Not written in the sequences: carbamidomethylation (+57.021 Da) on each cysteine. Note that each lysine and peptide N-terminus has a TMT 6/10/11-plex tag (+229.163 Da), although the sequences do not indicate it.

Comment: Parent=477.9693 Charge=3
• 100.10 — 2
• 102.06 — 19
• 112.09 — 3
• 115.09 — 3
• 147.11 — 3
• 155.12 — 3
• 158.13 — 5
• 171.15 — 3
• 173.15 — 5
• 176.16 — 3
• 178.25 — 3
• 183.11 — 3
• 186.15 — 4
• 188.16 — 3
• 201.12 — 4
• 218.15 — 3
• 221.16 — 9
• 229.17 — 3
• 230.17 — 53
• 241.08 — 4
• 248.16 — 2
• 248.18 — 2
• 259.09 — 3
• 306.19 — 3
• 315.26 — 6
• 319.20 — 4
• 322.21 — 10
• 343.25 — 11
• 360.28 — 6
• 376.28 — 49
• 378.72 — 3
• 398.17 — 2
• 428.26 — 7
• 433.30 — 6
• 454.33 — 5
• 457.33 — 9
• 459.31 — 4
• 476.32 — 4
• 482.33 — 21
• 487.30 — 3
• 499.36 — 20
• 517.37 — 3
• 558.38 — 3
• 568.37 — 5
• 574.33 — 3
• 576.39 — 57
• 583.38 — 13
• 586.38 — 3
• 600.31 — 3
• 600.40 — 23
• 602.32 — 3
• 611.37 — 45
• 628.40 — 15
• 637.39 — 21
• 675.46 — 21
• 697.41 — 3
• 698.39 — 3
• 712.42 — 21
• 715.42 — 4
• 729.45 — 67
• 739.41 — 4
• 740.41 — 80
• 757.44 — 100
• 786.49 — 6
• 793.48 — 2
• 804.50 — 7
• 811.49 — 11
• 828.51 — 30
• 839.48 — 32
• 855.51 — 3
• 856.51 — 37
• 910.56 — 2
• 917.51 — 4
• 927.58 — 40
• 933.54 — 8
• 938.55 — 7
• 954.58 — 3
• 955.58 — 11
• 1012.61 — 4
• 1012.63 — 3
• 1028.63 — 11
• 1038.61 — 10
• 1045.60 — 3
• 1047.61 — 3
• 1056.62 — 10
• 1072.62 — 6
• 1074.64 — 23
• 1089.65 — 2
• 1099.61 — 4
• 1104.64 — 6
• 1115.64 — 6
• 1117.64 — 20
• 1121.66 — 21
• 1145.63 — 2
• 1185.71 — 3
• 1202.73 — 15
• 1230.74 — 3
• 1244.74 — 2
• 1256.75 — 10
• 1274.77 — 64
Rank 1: LREEVVTK
How sure: 0.99
Also possible: n/a
Modified residues: only the fixed ones | Chemical formula: C58[13C]8H116N14[15N]2O18 | Precursor mass error: -0.1 ppm | Intensity explained: 66% | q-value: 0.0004 | Source protein: Ras GTPase-activating-like protein IQGAP2 (IQGAP2, Q13576) | Position in protein: 807-814 | Observed mass: 1430.886 Da
Ions assigned: 102.06 is immonium E; 112.09 is immonium R-NH3; 183.11 is internal VT-H2O; 201.12 is internal VT; 230.17 is tag ion; 241.08 is internal EE-H2O; 259.09 is internal EE; 306.19 is b3-NH3^2; 315.26 is a1; 343.25 is b1; 376.28 is y1; 459.31 is y2-H2O; 482.33 is b2-NH3; 499.36 is b2; 558.38 is y3-H2O; 576.39 is y3; 600.40 is a3; 611.37 is b3-NH3; 628.40 is b3; 675.46 is y4; 729.45 is a4; 740.41 is b4-NH3; 757.44 is b4; 786.49 is y5-H2O; 804.50 is y5; 828.51 is a5; 839.48 is b5-NH3; 856.51 is b5; 927.58 is a6; 933.54 is y6; 938.55 is b6-NH3; 955.58 is b6; 1028.63 is a7; 1038.61 is b7-H2O; 1056.62 is b7; 1072.62 is y7-NH3; 1089.65 is y7

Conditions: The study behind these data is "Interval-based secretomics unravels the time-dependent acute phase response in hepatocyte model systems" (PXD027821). The biological material was derived from Homo sapiens. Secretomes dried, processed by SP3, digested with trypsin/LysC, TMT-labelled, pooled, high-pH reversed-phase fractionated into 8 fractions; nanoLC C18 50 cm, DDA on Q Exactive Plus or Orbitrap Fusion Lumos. The sample: material: secretome (cell culture supernatant). Enzyme used for proteolysis: trypsin.